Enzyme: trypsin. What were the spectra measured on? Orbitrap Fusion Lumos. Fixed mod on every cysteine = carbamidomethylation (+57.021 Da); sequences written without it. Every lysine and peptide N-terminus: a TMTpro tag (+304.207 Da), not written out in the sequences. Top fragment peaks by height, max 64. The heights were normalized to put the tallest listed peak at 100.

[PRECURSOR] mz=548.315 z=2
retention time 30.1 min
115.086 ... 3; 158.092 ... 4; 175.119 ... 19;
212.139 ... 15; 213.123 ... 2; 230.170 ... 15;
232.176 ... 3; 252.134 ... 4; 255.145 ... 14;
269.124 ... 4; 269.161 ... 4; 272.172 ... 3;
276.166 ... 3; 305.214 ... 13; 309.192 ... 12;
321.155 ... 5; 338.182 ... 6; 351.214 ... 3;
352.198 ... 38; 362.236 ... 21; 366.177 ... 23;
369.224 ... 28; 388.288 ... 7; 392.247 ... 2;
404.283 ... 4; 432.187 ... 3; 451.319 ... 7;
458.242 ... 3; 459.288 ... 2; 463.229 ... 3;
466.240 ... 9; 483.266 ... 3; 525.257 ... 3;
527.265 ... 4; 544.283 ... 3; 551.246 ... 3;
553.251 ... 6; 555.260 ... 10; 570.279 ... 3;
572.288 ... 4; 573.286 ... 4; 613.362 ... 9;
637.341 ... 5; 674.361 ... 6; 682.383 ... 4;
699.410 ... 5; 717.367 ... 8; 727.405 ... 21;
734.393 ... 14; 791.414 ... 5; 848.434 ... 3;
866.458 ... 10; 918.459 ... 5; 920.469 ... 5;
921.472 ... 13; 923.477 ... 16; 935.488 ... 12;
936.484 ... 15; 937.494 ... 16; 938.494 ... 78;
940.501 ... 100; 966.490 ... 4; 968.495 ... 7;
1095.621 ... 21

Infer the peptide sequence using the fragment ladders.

The precursor ion (m/z 548.315, charge 2+) has a neutral mass of 1094.615 Da.

Stepping through the y ions from the C-terminus, beginning from water plus a proton (19.018):
y1 175.119: +156.101 = R
y2 272.172: +97.053 = P
y3 369.224: +97.052 = P
y4 483.266: +114.042 = N
y6 637.341: +154.075 = a gap consistent with G + P
y7 734.393: +97.052 = P
Final y -> MH+: 361.23 = G with the terminal +304.21

From the N-terminus, the b series, with one proton (1.007) as its origin:
b1 362.236: +361.229 = G with the terminal +304.21
b2 459.288: +97.052 = P
b4 613.362: +154.074 = a gap consistent with G + P
b5 727.405: +114.043 = N
(MH+ - H2O) less the final b ion: 350.21 = an unresolved gap

These steps get as far as GP(154.074 Da)NPPR, leaving the gaps open.

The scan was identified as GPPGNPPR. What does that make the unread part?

- PG: calculated 154.074, observed 154.074
The whole peptide comes to 1094.616 Da, against 1094.615 measured.

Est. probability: 99%
Interpreted peaks: 158.09 is y1-NH3, 175.12 is y1, 252.13 is internal PPG, 255.15 is y2-NH3, 269.12 is internal PGN, 272.17 is y2, 305.21 is whole tag, 351.21 is y3-H2O, 352.20 is y3-NH3, 362.24 is b1, 366.18 is internal PPGN, 369.22 is y3, 459.29 is b2, 463.23 is internal PPGNP, 466.24 is y4-NH3, 483.27 is y4, 613.36 is b4, 637.34 is y6, 699.41 is a5, 717.37 is y7-NH3, 727.41 is b5, 734.39 is y7, 1095.62 is prec